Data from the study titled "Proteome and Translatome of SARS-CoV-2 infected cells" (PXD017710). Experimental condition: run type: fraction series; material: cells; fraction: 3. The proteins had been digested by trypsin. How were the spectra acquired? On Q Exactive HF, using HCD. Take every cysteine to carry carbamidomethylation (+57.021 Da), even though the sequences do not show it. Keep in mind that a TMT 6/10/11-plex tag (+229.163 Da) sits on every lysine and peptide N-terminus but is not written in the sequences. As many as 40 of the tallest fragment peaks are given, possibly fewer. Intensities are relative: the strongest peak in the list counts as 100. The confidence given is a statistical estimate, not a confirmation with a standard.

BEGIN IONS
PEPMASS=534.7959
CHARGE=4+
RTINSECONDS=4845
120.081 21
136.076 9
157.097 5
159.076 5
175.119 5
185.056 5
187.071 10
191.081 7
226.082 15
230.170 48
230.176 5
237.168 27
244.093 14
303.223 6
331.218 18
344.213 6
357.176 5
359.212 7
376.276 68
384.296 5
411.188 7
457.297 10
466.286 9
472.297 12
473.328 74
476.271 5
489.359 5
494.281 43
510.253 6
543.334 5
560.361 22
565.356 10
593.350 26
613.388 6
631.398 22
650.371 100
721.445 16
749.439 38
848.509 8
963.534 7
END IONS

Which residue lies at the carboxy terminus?
Lysine (K).

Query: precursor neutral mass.
That works out to 2135.154 Da: (m/z − 1.00728) × 4.

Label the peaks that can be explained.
{"y1+": 376.276, "y2+": 473.328, "y2++": 237.168, "y3+": 560.361, "y4+": 631.398, "b1+": 331.218, "b2+": 494.281, "b3+": 593.350, "b4+": 650.371, "b5+": 749.439, "b6+": 848.509, "b7+": 963.534, "y3-NH3+": 543.334, "y4-H2O+": 613.388, "b2-H2O+": 476.271, "a1+": 303.223, "a2+": 466.286, "a3+": 565.356, "a5+": 721.445, "internal-VG": 157.097, "internal-AS": 159.076, "internal-GE": 187.071, "internal-EN-H2O": 226.082, "internal-EN": 244.093, "internal-NEL": 357.176, "immonium Y": 136.076, "cleaved tag": 230.170}

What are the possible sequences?
TYVGVVDGENELASPK
Reliability: firm

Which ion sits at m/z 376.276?
Assignment for m/z 376.276: y1+, i.e. the last residue (K), charge 1+.

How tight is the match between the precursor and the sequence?
Theoretical m/z 534.7952; mass error +1.4 ppm.